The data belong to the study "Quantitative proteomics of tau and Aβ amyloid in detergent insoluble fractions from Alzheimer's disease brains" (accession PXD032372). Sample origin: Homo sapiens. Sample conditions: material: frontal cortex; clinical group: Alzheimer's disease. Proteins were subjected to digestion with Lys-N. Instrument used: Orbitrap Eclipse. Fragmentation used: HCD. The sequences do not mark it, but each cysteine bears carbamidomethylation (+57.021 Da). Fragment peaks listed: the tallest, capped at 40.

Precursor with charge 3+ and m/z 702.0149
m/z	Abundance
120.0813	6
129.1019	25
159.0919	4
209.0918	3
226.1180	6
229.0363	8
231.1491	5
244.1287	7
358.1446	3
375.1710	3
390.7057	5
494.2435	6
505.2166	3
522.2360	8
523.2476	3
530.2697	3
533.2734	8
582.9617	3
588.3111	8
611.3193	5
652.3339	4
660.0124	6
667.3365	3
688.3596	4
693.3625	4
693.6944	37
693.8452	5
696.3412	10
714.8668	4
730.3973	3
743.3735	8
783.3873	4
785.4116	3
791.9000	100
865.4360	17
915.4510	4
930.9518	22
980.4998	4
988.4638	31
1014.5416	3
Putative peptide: KDMFPGPYPRTPEERAAAA (confidence 0.90)
Modifications: none; Calculated mass: 2103.0208 Da; Mass error: +1.0 ppm; Explained intensity: 63%; Cleavages seen: 8 of 18; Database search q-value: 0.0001; Organism: Homo sapiens; Observed mass: 2103.023 Da; Residues whose order the peaks leave open: P7-R10, T11-E13, E14-A19
Ions assigned: 588.3111 is y6, 915.4510 is y9, 714.8668 is y13++, 743.3735 is y14++, 791.9000 is y15++, 865.4360 is y16++, 930.9518 is y17++, 988.4638 is y18++, 244.1287 is b2, 375.1710 is b3, 522.2360 is b4, 783.3873 is y15-NH3++, 226.1180 is b2-H2O, 358.1446 is b3-NH3, 505.2166 is b4-NH3, 494.2435 is a4, 696.3412 is p-NH3+++, 120.0813 is imm(F)